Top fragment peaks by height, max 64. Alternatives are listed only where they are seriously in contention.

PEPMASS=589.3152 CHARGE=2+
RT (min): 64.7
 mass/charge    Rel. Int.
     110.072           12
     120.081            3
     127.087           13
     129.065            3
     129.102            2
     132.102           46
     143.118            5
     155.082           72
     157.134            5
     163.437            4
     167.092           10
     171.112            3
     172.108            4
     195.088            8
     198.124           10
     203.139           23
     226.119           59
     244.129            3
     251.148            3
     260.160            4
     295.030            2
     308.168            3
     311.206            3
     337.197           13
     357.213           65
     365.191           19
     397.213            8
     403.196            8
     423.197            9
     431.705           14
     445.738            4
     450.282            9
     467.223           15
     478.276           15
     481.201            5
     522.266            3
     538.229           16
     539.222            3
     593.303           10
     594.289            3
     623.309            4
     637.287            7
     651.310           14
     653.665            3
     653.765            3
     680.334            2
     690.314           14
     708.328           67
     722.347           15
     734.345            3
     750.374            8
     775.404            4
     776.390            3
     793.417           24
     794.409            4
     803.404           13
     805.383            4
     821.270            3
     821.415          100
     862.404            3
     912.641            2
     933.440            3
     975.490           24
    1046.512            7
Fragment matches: 132.102 [y1 +L] | 203.139 [y2 +A] | 260.160 [y3 +G] | 357.213 [y4 +P] | 171.112 [b2 +AV] | 365.191 [b4 +GH] | 478.276 [b5 +L] | 593.303 [b6 +D] | 708.328 [b7 +D] | 821.415 [b8 +L] | 975.490 [b10 +PG] | 690.314 [b7-18] | 803.404 [b8-18] | 143.118 [a2] | 337.197 [a4] | 450.282 [a5] | 680.334 [a7] | 793.417 [a8] | 127.087 [internal PG-28] | 129.065 [internal GA] | 155.082 [internal PG] | 167.092 [internal GH-28] | 195.088 [internal GH] | 226.119 [internal PGA] | 251.148 [internal HL] | 423.197 [internal GHLD] | 481.201 [internal HLDD] | 110.072 [H immonium]
Match: AVGHLDDLPGAL
Match probability: 99%
Modified residues: none | Elemental formula: C52H84N14O17 | Calculated monoisotopic mass: 1176.6139 Da | Mass error: +1.7 ppm | Intensity explained: 76% | Backbone bonds with an ion: 9 of 11 | Observed mass: 1176.616 Da | Peptide ends: one end was not made by the enzyme | Residues whose order the peaks leave open: A1-V2, G3-H4

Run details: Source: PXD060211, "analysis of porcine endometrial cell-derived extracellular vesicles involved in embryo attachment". Species of origin: Sus scrofa domesticus. Conditions of this sample: strain: primary endometrial cells; material: extracellular vesicles from cell culture medium; medium: DMEM without fetal bovine serum. Enzyme used for proteolysis: trypsin. Instrument: Q Exactive.